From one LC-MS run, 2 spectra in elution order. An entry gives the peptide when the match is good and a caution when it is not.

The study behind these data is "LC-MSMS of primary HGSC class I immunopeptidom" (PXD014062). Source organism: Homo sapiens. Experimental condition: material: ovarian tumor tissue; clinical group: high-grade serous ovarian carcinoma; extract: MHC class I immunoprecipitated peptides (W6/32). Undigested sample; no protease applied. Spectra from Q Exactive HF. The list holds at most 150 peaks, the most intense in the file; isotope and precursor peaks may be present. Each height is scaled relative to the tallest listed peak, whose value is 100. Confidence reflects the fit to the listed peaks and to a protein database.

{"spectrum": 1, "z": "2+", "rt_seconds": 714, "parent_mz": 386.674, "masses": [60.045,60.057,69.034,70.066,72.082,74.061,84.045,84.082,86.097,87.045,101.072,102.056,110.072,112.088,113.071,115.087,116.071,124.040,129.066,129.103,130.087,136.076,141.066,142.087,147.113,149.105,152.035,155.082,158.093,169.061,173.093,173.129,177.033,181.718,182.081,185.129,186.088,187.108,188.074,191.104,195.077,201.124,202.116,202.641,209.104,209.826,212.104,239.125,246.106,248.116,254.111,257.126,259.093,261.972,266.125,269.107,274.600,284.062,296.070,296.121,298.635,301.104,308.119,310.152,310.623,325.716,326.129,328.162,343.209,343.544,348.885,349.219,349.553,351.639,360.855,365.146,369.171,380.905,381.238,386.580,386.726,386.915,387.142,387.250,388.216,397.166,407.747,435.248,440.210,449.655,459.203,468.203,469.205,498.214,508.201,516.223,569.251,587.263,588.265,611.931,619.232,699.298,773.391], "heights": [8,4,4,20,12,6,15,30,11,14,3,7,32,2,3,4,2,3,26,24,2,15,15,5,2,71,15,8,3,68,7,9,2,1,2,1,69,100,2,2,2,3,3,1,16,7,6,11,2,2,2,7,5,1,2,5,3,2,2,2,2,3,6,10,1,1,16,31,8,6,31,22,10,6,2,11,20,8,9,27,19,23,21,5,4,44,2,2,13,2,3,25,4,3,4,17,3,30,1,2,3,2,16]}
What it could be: {"GQAGMHAT": "fairly confident, 95%"}
Modified residues: none; Calculated mass: 771.3334 Da; Matched intensity: 32%
Ion assignments: {"186.088": "b2", "169.061": "b2-17", "397.166": "int. AGMH", "110.072": "Imm-H", "328.162": "y3", "587.263": "y6", "516.223": "y5", "326.129": "int. GMH", "84.045": "Imm-Q-17", "310.152": "y3-18", "257.126": "b3", "173.093": "y2-18", "102.056": "y1-18", "74.061": "Imm-T", "569.251": "y6-18", "459.203": "y4", "158.093": "a2", "498.214": "y5-18", "101.072": "Imm-Q", "191.104": "y2", "588.265": "y6 13C"}

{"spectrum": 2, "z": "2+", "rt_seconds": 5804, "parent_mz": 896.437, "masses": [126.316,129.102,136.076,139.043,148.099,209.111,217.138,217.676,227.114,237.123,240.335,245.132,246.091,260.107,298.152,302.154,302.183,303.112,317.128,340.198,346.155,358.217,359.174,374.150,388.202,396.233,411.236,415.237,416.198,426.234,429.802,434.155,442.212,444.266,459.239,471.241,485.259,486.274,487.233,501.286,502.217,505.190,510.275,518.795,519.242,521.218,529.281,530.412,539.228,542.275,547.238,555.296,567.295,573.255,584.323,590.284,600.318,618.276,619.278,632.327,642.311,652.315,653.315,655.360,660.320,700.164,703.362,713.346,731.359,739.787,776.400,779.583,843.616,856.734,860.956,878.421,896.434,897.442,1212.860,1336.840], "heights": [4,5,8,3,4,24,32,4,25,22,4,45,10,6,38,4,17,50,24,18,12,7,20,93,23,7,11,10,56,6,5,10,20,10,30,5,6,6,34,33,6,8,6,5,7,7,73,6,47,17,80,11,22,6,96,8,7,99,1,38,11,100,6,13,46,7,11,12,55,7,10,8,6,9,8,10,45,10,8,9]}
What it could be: no reliable match